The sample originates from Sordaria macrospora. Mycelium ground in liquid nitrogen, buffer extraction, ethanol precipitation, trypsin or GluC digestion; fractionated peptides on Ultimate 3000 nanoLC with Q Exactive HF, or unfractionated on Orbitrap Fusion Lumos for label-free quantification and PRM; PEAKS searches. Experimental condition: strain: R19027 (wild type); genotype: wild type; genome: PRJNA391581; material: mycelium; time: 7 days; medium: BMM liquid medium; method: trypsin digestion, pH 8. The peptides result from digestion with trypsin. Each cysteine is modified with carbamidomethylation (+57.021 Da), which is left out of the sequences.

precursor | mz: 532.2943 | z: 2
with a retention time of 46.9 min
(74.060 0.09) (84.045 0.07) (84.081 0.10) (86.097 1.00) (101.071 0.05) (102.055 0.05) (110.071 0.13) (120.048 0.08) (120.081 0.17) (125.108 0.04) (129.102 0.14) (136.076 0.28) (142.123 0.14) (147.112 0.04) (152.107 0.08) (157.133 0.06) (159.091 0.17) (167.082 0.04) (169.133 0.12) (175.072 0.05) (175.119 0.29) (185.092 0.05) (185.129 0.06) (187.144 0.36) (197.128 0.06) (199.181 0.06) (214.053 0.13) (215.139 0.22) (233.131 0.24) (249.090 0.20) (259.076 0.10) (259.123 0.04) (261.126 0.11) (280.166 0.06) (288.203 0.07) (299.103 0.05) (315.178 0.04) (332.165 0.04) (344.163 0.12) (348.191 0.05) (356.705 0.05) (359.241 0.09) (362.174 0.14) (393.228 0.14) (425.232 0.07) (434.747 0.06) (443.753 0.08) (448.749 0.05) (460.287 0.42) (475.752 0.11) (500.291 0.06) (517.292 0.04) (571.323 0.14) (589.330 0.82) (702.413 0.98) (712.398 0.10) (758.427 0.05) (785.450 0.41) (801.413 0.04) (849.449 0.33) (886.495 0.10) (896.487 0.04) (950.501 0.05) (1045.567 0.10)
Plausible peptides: {"LTM[Oxidation]IETALR": "99%"}
Mods: oxidation on M3 | Monoisotopic mass: 1062.5743 Da | Precursor mass error: -0.3 ppm | Cleavages seen: 8 of 8 | Protein: NADP-dependent oxidoreductase domain-containing protein (SMACR_09251, A0A8S8ZJJ8) | Measured neutral mass: 1062.574 Da | Residues the ladder does not order: none
Fragment annotation: 175.12 -> y1 | 288.20 -> y2 | 359.24 -> y3 | 460.29 -> y4 | 589.33 -> y5 | 702.41 -> y6 | 849.45 -> y7 | 425.23 -> y7^2 | 950.50 -> y8 | 475.75 -> y8^2 | 215.14 -> b2 | 362.17 -> b3 | 571.32 -> y5-H2O | 785.45 -> y7-CH4SO | 393.23 -> y7-CH4SO^2 | 886.50 -> y8-CH4SO | 443.75 -> y8-CH4SO^2 | 197.13 -> b2-H2O | 344.16 -> b3-H2O | 187.14 -> a2 | 500.29 -> prec-CH4SO^2 | 157.13 -> internal-AL-CO | 185.13 -> internal-AL | 233.13 -> internal-M[Oxidation]I-CO | 249.09 -> internal-TM[Oxidation] | 261.13 -> internal-M[Oxidation]I | 74.06 -> immonium T | 84.05 -> immonium E-H2O | 86.10 -> immonium L/I | 102.06 -> immonium E